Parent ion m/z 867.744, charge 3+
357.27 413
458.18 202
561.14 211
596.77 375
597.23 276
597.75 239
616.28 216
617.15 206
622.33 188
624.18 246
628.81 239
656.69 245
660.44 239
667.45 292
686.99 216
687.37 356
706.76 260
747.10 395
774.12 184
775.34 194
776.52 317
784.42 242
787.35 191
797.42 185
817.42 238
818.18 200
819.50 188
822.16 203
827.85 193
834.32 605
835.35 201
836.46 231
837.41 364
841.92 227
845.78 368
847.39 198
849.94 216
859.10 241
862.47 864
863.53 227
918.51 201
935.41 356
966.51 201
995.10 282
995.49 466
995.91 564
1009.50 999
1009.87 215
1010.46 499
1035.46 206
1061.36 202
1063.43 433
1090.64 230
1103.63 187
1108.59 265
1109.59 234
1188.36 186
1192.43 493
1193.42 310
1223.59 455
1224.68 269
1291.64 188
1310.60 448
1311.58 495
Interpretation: ARMQEAM[+15.9949]TQEVSDVFSDTTTPIK (0.80); ARM[+15.9949]QEAMTQEVSDVFSDTTTPIK (0.20)
Localization is not certain.
Protein match: Vinculin (VCL, P18206)
Protein positions: 585-607
Taxon: Homo sapiens
Precursor neutral mass: 2600.210 Da
Peak identities, assuming the first:
357.27 413 y(3)+
458.18 202 y(4)+
561.14 211 ?
596.77 375 b(10)++
597.23 276 ?
597.75 239 ?
616.28 216 b(5)+
617.15 206 ?
622.33 188 ?
624.18 246 ?
628.81 239 ?
656.69 245 ?
660.44 239 y(6)+
667.45 292 ?
686.99 216 ?
687.37 356 b(6)+
706.76 260 ?
747.10 395 b(13)++
774.12 184 ?
775.34 194 y(7)+
776.52 317 ?
784.42 242 ?
787.35 191 ?
797.42 185 ?
817.42 238 ?
818.18 200 ?
819.50 188 ?
822.16 203 ?
827.85 193 ?
834.32 605 b(7)+
835.35 201 b(7)+ 13C
836.46 231 ?
837.41 364 ?
841.92 227 ?
845.78 368 ?
847.39 198 ?
849.94 216 ?
859.10 241 ?
862.47 864 y(8)+
863.53 227 y(8)+ 13C
918.51 201 ?
935.41 356 b(8)+
966.51 201 ?
995.10 282 ?
995.49 466 ?
995.91 564 ?
1009.50 999 y(9)+
1009.87 215 ?
1010.46 499 ?
1035.46 206 a(9)+
1061.36 202 ?
1063.43 433 b(9)+
1090.64 230 ?
1103.63 187 ?
1108.59 265 y(10)+
1109.59 234 y(10)+ 13C
1188.36 186 ?
1192.43 493 b(10)+
1193.42 310 b(10)+ 13C
1223.59 455 y(11)+
1224.68 269 y(11)+ 13C
1291.64 188 b(11)+
1310.60 448 y(12)+
1311.58 495 ?

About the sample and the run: Sample from Homo sapiens. Recorded for this sample: clinical group: ovarian surgery patients. The proteins underwent trypsin digestion. The mass spectrometer used was Orbitrap Eclipse, with HCD as the fragmentation method. Fragment masses are of low resolution, good to about 0.5 m/z.